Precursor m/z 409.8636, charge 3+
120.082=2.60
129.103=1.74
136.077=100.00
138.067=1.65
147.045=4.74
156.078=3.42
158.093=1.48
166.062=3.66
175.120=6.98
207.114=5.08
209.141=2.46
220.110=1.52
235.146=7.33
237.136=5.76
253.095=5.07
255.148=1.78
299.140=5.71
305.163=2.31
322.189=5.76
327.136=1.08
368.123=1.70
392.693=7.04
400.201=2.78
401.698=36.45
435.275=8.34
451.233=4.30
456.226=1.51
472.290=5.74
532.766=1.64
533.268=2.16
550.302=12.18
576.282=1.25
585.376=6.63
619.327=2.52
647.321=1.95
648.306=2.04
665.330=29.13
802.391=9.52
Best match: YYVHN(deam)DIFR [almost certain]
PTMs: deamidation on N5 | Molecular formula: C58H78N14O16 | Monoisotopic mass: 1226.5720 Da | Precursor error: -2.5 ppm | Explained intensity: 84% | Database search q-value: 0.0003 | Order not shown by the fragments: none
Labelled peaks: 120.082 [Imm-F]; 136.077 [Imm-Y]; 158.093 [y1-NH3]; 175.120 [y1]; 209.141 [internal VH-CO]; 237.136 [internal VH]; 253.095 [internal HN(deam)]; 299.140 [a2]; 305.163 [y2-NH3]; 322.189 [y2]; 327.136 [b2]; 368.123 [internal HN(deam)D]; 392.693 [y6-H2O++]; 400.201 [internal YVH]; 401.698 [y6++]; 435.275 [y3]; 451.233 [y7++]; 532.766 [y8++]; 533.268 [y8++ isotope]; 550.302 [y4]; 647.321 [y5-H2O]; 648.306 [y5-NH3]; 665.330 [y5]; 802.391 [y6]

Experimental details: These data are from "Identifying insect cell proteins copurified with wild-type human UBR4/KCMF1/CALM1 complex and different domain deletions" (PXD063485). The sample under study is from Trichoplusia ni. Recorded for this sample: strain: High Five cells; material: purified recombinant human UBR4/KCMF1/CALM1 complex with copurified insect proteins; extract: HisTrap affinity and size-exclusion purification. Proteins were digested with trypsin. Instrument: Orbitrap Exploris 480 (fragmentation by HCD).